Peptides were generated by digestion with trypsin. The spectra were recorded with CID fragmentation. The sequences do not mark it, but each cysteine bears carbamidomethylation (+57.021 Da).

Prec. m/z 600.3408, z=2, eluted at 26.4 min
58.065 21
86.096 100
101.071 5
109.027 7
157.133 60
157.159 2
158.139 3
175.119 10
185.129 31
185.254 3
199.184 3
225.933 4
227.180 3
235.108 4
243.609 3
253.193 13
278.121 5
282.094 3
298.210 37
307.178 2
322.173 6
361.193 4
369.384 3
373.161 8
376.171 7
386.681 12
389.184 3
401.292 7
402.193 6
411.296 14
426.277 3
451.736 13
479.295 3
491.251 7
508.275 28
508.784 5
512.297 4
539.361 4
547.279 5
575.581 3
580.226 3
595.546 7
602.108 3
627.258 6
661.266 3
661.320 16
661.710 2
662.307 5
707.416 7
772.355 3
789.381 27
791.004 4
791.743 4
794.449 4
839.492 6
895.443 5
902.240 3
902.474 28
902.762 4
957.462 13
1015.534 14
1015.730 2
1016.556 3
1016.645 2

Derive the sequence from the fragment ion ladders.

Precursor m/z = 600.3408, charge = 2+, neutral mass = 1198.667 Da.

Take water plus a proton (19.018) as the start and read the y series from the C-terminus:
y1 175.119: +156.101 = R
y2 361.193: +186.074 = W
y3 547.279: +186.086 = W
y4 661.320: +114.041 = N
y5 789.381: +128.061 = Q
y6 902.474: +113.093 = L/I
Difference between MH+ and the last y ion: 297.20 = a gap of unknown composition

b ladder, read from the N-terminal end, beginning with a proton (1.007):
b2 185.129: +184.122 = a mass that would fit A + L/I
b3 298.210: +113.081 = L/I
b4 411.296: +113.086 = L/I
b5 539.361: +128.065 = Q
b7 839.492: +300.131 = a mass that would fit H + Y, or N + W
The last b ion falls 342.17 short of MH+ minus water, which corresponds to a mass that would fit R + W

Result: [184.122 Da]LLQNWWR, incomplete where a mass is shown. Read L as L or I.

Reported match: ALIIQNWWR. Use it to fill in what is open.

184.122: AL, 184.121 by calculation
The peptide's calculated mass is 1198.661 Da.

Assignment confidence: 99%
Fragment annotation:
| m/z | ion |
|---|---|
| 175.119 | y1 |
| 361.193 | y2 |
| 547.279 | y3 |
| 661.320 | y4 |
| 789.381 | y5 |
| 902.474 | y6 |
| 451.736 | y6++ |
| 1015.534 | y7 |
| 508.275 | y7++ |
| 185.129 | b2 |
| 298.210 | b3 |
| 411.296 | b4 |
| 539.361 | b5 |
| 839.492 | b7 |
| 772.355 | y5-NH3 |
| 386.681 | y5-NH3++ |
| 157.133 | a2 |
| 86.096 | immonium L/I |
| 101.071 | immonium Q |
| 158.139 | a2 M+1 |